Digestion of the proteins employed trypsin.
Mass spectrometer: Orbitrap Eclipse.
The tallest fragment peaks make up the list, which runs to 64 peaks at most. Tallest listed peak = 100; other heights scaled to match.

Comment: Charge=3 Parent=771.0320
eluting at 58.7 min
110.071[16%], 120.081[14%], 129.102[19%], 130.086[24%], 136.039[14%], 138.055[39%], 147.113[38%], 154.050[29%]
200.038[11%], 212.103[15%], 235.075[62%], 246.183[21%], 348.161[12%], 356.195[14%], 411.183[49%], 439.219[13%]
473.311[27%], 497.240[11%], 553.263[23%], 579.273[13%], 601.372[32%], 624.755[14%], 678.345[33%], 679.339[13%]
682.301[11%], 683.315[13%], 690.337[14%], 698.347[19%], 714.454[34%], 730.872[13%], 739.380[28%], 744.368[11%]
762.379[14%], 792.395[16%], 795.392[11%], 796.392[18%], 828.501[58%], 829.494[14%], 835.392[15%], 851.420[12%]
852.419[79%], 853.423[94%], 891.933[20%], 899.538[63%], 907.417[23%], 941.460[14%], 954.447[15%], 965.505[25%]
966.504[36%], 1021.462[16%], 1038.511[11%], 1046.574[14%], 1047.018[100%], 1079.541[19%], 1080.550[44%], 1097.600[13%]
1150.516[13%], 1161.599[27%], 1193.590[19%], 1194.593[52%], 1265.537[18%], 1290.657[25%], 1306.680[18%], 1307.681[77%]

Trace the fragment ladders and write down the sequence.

With m/z 771.0320 and charge 3+, the precursor has a neutral mass of 2310.074 Da.

y ladder from the C-terminus, baseline water + proton = 19.018:
y1 147.113: +128.095 = K
y2 246.183: +99.070 = V
y4 473.311: +227.128 = a mass that would fit A + R, or L/I + N, or Q + V
y5 601.372: +128.061 = Q
y6 714.454: +113.082 = L/I
y7 828.501: +114.047 = N
y8 899.538: +71.037 = A
y9 1046.574: +147.036 = M(+15.99)
y10 1161.599: +115.025 = D
y11 1290.657: +129.058 = E
MH+ exceeds the last y ion by 1020.42, corresponding to an unread stretch

b ions, from the N-terminus, starting at a proton (1.007):
b 411.183: +410.176 = an unread stretch
b 579.273: +168.090 = a mass that would fit A + P
b 678.345: +99.072 = V
b 792.395: +114.050 = N
b 907.417: +115.022 = D
b 1021.462: +114.045 = N
b 1150.516: +129.054 = E
b 1265.537: +115.021 = D

Reading, N- to C-terminus: [gap 410.176][gap 168.090]VNDNEDM(ox)ANLQ[gap 227.128]VK (unresolved stretches are given as masses). I and L are not distinguished.

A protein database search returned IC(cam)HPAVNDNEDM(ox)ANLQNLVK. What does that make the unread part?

The gap of 410.176 is IC(cam)H, calculated 410.174.
The gap of 168.090 is PA, calculated 168.090.
The gap of 227.128 is NL, calculated 227.127.
Whole peptide: calculated 2310.073 Da, measured 2310.074.

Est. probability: 99%
Peak identities:
110.07  imm H
129.10  y1-H2O
130.09  y1-NH3
147.11  y1
246.18  y2
356.20  int NLQ
411.18  b3
473.31  y4
497.24  int PAVND
579.27  b5
601.37  y5
624.76  b11-NH3++
678.35  b6
714.45  y6
792.40  b7
828.50  y7
899.54  y8
907.42  b8
1021.46  b9
1046.57  y9
1097.60  y10-CH4SO
1150.52  b10
1161.60  y10
1265.54  b11
1290.66  y11